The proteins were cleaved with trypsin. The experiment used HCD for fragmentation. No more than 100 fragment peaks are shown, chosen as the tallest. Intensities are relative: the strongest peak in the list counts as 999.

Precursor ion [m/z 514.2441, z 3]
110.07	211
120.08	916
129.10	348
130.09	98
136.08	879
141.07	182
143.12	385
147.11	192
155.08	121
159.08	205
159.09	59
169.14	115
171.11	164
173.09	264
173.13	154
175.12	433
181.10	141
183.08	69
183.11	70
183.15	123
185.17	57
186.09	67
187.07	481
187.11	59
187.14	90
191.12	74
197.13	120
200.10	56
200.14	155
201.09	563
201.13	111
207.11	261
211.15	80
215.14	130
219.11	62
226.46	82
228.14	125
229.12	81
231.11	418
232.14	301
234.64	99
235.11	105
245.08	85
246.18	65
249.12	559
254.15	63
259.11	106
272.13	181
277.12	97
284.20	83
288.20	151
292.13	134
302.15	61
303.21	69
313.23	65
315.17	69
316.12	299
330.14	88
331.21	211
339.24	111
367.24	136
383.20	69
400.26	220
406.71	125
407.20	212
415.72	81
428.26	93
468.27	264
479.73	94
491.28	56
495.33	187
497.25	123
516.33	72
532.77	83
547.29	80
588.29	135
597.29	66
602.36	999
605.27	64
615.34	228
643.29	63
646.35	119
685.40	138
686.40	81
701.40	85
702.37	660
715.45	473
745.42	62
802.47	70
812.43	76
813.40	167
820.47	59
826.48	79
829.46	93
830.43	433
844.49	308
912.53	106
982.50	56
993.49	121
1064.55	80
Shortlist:
1) EFAEAYQSFHVGR (99%)
Modified residues: none | Formula: C70H97N19O21 | Share of listed intensity explained: 38% | Measured neutral mass: 1539.710 Da | Residues the ladder does not order: E1-F2
What each peak is:
110.07  Imm-H
120.08  Imm-F
136.08  Imm-Y
175.12  y1
232.14  y2
234.64  y4^2+
249.12  a2
259.11  b2-H2O
272.13  int. AEA
277.12  b2
330.14  b3-H2O
331.21  y3
406.71  y7-H2O^2+
407.20  y7-NH3^2+
415.72  y7^2+
468.27  y4
497.25  y8^2+
532.77  y9^2+
588.29  y10-H2O^2+
597.29  y10^2+
615.34  y5
702.37  y6
812.43  y7-H2O
813.40  y7-NH3
830.43  y7
993.49  y8